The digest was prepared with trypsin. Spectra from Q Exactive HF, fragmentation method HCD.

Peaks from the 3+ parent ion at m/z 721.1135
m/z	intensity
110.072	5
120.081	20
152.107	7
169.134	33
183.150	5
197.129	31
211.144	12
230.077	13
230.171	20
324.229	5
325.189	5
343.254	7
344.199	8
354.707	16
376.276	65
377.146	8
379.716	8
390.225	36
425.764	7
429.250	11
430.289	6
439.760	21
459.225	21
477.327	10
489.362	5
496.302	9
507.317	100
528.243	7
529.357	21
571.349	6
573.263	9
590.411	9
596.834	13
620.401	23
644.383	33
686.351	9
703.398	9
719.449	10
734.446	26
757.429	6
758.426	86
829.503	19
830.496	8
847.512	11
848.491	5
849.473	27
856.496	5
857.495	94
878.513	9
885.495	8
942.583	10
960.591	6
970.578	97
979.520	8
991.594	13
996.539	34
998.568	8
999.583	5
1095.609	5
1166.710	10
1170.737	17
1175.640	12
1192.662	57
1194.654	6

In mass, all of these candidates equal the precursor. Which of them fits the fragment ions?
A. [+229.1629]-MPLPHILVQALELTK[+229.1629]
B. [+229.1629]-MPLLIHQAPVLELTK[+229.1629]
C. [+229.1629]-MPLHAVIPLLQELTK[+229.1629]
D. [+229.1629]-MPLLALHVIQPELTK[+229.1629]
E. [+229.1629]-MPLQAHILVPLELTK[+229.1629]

[+229.1629]-MPLHAVIPLLQELTK[+229.1629], labeled C. b and y ions matched in the spectrum: 5 for A, 5 for B, 14 for C, 5 for D and 5 for E.

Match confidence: 0.99
Fragment annotation: 376.276 [y1]; 390.225 [b5²⁺]; 439.760 [b6²⁺]; 230.171 [whole tag]; 829.503 [y5-H2O]; 1170.737 [y8]; 354.707 [b4²⁺]; 991.594 [b7]; 847.512 [y5]; 477.327 [y2]; 942.583 [y6-H2O]; 719.449 [y4]; 590.411 [y3]; 878.513 [b6]; 496.302 [b7²⁺]; 960.591 [y6]; 571.349 [b3]; 110.072 [Imm-H]; 324.229 [int(IPL)]